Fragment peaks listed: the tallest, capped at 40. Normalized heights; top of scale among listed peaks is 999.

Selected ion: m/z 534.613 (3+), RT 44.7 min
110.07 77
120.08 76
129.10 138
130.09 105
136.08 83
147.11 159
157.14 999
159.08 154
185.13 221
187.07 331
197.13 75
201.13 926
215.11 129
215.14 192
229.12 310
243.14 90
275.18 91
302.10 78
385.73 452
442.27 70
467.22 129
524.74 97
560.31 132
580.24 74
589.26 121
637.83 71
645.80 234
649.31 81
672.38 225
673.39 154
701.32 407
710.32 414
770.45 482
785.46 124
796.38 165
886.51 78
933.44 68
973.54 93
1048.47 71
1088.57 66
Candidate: DLVDADSTISSHLTK (99%)
PTMs: none; Molecular formula: C67H112N18O27; Share of listed intensity explained: 30%; Taxon: Leuconostoc gasicomitatum; Residues the ladder does not order: D1-L2, D4-A5, S10-T14
Ions assigned: 110.07 is immonium H; 129.10 is y1-18; 130.09 is y1-17; 147.11 is y1; 201.13 is a2; 229.12 is b2; 302.10 is int. DAD; 637.83 is y12^2; 672.38 is y6; 785.46 is y7; 886.51 is y8; 973.54 is y9; 1088.57 is y10
Likely co-fragmented peptide: AIELEDHFENMGAK, charge 3, m/z 535.26; its peaks: 185.13 is b2; 275.18 is y3; 649.31 is y6; 796.38 is y7; 933.44 is y8; 1048.47 is y9

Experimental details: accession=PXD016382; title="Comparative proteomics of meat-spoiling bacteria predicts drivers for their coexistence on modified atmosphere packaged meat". Recorded for this sample: material: bacterial cells; medium: meat simulation medium; time: exponential growth phase. Cleavage enzyme: trypsin. Fragmentation was carried out by HCD, with Q Exactive HF-X as the instrument.